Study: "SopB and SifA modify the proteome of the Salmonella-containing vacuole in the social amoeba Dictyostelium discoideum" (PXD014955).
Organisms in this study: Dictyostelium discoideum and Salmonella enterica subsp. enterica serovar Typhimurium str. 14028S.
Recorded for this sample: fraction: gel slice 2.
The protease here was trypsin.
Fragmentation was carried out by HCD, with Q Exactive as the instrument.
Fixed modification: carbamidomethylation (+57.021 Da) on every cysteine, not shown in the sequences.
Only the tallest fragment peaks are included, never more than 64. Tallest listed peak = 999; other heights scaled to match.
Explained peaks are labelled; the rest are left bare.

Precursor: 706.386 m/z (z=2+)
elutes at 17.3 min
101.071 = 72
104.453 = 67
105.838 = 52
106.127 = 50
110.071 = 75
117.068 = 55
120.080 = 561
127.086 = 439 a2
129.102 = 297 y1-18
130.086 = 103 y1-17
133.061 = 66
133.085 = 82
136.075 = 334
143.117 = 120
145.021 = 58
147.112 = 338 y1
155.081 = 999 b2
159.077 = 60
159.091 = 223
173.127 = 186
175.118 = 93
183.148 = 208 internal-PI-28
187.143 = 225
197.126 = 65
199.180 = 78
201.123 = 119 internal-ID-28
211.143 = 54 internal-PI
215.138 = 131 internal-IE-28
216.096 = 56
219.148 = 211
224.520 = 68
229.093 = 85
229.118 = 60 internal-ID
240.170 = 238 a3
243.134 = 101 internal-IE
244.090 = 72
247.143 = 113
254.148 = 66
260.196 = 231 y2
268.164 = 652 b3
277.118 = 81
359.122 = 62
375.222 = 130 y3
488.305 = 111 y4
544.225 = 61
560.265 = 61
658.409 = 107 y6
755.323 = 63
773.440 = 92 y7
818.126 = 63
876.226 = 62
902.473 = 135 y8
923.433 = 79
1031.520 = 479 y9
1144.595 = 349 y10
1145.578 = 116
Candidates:
  GPIIEEDGLIDLK [0.99]
Modifications: none | Chemical formula: C63H106N14O22 | Bond coverage: 10 of 12 | Precursor neutral mass: 1410.757 Da